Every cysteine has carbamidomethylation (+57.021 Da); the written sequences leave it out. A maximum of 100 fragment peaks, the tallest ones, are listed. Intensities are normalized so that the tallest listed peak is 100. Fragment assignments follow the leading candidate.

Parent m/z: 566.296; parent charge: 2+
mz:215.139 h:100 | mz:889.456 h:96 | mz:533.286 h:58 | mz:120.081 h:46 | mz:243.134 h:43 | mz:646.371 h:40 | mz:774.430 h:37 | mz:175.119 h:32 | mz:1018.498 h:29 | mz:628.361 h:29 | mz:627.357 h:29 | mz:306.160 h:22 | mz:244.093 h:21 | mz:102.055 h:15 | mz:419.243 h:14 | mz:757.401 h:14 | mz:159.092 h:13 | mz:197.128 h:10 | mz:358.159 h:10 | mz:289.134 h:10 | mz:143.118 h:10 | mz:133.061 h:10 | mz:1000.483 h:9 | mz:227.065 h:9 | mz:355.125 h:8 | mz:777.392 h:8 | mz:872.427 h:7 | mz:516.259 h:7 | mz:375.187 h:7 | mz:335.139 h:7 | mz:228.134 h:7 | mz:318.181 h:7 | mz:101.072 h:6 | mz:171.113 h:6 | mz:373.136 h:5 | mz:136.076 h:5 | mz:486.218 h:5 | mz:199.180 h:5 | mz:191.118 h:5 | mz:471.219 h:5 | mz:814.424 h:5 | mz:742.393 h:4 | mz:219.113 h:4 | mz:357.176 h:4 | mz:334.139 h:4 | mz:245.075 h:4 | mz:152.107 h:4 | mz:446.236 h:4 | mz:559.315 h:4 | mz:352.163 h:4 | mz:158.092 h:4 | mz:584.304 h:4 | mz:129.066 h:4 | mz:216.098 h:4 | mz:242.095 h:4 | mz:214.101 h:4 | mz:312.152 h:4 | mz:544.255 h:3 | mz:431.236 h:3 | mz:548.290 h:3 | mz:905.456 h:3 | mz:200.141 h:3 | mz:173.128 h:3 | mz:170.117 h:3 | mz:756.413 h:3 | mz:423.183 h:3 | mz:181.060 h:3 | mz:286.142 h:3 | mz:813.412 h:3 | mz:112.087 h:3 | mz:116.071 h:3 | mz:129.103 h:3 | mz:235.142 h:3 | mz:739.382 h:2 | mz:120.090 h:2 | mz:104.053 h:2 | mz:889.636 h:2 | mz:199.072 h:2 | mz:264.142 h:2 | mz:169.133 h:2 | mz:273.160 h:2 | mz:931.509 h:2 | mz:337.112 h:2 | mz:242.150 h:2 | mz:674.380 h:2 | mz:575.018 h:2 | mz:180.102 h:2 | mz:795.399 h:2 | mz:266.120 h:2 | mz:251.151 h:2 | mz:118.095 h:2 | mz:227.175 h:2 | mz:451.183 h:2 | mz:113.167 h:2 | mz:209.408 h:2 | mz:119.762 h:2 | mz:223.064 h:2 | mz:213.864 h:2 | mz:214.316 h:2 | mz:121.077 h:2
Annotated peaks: 101.072 is imm Q, 102.055 is imm E, 104.053 is imm M, 112.087 is imm R-NH3, 158.092 is y1-NH3, 175.119 is y1, 200.141 is IN-CO internal, 215.139 is a2, 216.098 is DQ-CO internal, 227.065 is ED-H2O internal, 228.134 is IN internal, 242.150 is QI internal, 243.134 is b2, 244.093 is DQ internal, 245.075 is ED internal, 289.134 is y2-NH3, 306.160 is y2, 355.125 is EDQ-H2O internal, 357.176 is DQI internal, 358.159 is b3, 373.136 is EDQ internal, 419.243 is y3, 471.219 is DQIN internal, 486.218 is b4, 516.259 is y4-NH3, 533.286 is y4, 646.371 is y5, 757.401 is y6-NH3, 774.430 is y6, 872.427 is y7-NH3, 889.456 is y7, 1000.483 is y8-H2O, 1018.498 is y8
Sequences that fit: {"LEDQINIMR": "99%"}
Mods: none | Share of listed intensity explained: 65% | Bonds covered: 8 of 8 | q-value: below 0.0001 | Protein's organism: Chlamydomonas reinhardtii | Observed mass: 1130.577 Da | Stretches of unproven order: none

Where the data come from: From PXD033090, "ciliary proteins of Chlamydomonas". Sample: Chlamydomonas reinhardtii. Sample conditions: strain: 21gr (CC-1690, mt+); genotype: wild type; material: cilia. Digestion enzyme: trypsin. Instrument = Q Exactive HF; fragmentation = HCD.